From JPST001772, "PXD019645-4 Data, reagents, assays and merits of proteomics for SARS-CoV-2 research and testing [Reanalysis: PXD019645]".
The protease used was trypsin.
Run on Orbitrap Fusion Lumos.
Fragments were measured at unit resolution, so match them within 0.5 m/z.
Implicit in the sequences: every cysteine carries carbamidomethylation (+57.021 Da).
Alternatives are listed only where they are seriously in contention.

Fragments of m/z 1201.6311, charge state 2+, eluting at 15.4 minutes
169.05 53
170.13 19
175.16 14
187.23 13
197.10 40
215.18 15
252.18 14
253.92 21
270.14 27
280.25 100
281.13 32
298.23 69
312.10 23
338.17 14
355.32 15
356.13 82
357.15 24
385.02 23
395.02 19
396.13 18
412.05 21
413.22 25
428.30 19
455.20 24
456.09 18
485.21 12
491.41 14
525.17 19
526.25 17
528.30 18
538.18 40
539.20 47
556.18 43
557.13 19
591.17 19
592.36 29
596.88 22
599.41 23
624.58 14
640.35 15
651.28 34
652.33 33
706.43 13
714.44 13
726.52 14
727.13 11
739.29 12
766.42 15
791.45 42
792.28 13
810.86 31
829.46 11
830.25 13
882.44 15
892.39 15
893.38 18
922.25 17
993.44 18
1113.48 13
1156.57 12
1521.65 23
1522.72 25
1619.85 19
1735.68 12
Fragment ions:
175.16 → y1
591.17 → y5
791.45 → y7
892.39 → y8
993.44 → y9
1156.57 → y10
1619.85 → y15
810.86 → y15++
356.13 → b3
455.20 → b4
556.18 → b5
882.44 → b8
338.17 → b3-H2O
538.18 → b5-H2O
651.28 → b6-H2O
766.42 → b7-NH3
922.25 → b9-NH3
528.30 → a5
357.15 → b3 M+1
557.13 → b5 M+1
792.28 → y7 M+1
Candidates:
- (ac)-TDPVTLNVGGHLYTTSLTTLTR | very strong
Mods: acetylation on the N-terminus | Elemental formula: C105H172N28O36 | Error: -0.5 ppm | Share of listed intensity explained: 34% | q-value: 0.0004 | Measured neutral mass: 2401.248 Da | Residues whose order the peaks leave open: T1-P3, L6-N7, G9-L12, S16-L17, T18-T21